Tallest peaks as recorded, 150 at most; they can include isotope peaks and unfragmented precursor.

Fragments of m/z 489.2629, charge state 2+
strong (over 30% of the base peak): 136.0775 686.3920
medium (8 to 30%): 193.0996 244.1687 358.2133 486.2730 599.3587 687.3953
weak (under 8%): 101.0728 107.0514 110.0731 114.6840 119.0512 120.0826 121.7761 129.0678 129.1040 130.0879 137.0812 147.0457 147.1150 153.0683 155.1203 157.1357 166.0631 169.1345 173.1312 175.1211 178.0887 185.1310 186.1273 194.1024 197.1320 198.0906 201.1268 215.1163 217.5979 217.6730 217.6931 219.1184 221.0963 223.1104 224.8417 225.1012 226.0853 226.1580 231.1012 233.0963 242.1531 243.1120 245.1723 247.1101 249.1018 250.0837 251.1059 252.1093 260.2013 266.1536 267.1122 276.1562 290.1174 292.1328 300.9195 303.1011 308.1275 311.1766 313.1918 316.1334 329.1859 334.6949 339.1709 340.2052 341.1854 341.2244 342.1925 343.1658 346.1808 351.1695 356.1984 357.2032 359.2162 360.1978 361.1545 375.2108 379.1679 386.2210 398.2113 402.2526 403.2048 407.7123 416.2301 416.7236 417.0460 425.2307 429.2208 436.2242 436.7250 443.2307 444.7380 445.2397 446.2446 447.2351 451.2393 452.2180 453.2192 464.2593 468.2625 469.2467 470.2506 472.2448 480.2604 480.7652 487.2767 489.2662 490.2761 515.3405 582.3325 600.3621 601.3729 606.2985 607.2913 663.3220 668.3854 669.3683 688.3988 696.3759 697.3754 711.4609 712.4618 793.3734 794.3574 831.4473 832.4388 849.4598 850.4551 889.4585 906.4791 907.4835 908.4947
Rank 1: AGYSLQNPK 0.99
Modifications: none
Chemical formula: C43H68N12O14
Error: +13.7 ppm
Backbone bonds with an ion: 8 of 8
Neutral mass: 976.511 Da
Order taken from the database: none
Labelled peaks:
101.0728,a2
129.0678,b2
129.1040,y1-H2O
130.0879,y1-NH3
136.0775,Y immonium
137.0812,Y immonium isotope
147.1150,y1
173.1312,SL-CO internal
193.0996,GY-CO internal
194.1024,GY-CO internal isotope
201.1268,SL internal
215.1163,QN-CO internal
221.0963,GY internal
223.1104,YS-CO internal
226.1580,y2-H2O
233.0963,YS-H2O internal
242.1531,LQ internal
243.1120,QN internal
244.1687,y2
245.1723,y2 isotope
251.1059,YS internal
252.1093,YS internal isotope
290.1174,GYS-H2O internal
292.1328,b3
308.1275,GYS internal
311.1766,SLQ-H2O internal
329.1859,SLQ internal
334.6949,y6-H2O 2+
340.2052,y3-H2O
341.1854,y3-NH3
351.1695,a4
356.1984,LQN internal
357.2032,LQN internal isotope
358.2133,y3
359.2162,y3 isotope
361.1545,b4-H2O
379.1679,b4
416.2301,y7-H2O 2+
416.7236,y7-NH3 2+
425.2307,y7 2+
443.2307,SLQN internal
444.7380,y8-H2O 2+
445.2397,y8-H2O 2+ isotope
468.2625,y4-H2O
469.2467,y4-NH3
470.2506,y4-NH3 isotope
480.2604,parent-H2O 2+
480.7652,parent-H2O 2+ isotope
486.2730,y4
487.2767,y4 isotope
489.2662,parent 2+
582.3325,y5-NH3
599.3587,y5
600.3621,y5 isotope
668.3854,y6-H2O
669.3683,y6-NH3
686.3920,y6
687.3953,y6 isotope
688.3988,y6 2nd isotope
831.4473,y7-H2O
849.4598,y7
889.4585,y8-NH3
906.4791,y8
907.4835,y8 isotope
908.4947,y8 2nd isotope

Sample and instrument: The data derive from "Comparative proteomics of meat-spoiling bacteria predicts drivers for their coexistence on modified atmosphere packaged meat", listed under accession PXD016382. Conditions of this sample: material: bacterial cells; medium: meat simulation medium; time: exponential growth phase. Enzymatic digestion was performed using trypsin. Tandem mass spectra were obtained on Q Exactive HF-X by means of HCD fragmentation.